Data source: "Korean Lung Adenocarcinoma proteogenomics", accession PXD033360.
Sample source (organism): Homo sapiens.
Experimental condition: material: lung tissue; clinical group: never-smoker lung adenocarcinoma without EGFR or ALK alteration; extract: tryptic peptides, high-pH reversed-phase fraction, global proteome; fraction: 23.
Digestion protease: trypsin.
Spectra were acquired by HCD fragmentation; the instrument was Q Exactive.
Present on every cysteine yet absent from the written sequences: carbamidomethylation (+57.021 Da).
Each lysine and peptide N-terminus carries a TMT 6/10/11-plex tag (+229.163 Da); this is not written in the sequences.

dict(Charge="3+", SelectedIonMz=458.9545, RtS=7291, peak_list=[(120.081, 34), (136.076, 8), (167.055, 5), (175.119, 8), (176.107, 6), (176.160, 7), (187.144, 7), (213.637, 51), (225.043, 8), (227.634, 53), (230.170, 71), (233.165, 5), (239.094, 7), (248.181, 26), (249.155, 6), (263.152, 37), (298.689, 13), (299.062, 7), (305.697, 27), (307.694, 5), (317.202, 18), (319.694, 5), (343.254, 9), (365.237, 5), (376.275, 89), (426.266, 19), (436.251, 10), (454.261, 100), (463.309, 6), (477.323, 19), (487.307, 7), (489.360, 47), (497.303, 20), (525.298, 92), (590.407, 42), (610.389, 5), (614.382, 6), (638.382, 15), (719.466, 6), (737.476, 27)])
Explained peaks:
454.261: b2
525.298: b3
376.275: y1
230.170: cleaved tag
227.634: b2^2
489.360: y2
590.407: y3
263.152: b3^2
120.081: Imm-F
737.476: y4
497.303: a3
426.266: a2
317.202: b1
638.382: b4
436.251: b2-18
719.466: y4-18
319.694: b4^2
610.389: a4
First choice: SHAIFTIK
Probability: 99%
Lower-ranked matches: -
Modifications: only the fixed ones | Chemical formula: C59[13C]8H109N13[15N]2O15 | Theoretical neutral mass: 1373.8437 Da | Share of listed intensity explained: 74% | Cleavages seen: 7 of 7 | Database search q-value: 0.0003 | From protein: Kinesin-like protein KIF16B (KIF16B, Q96L93) | Organism: Homo sapiens | Neutral mass: 1373.842 Da | Residues the ladder does not order: none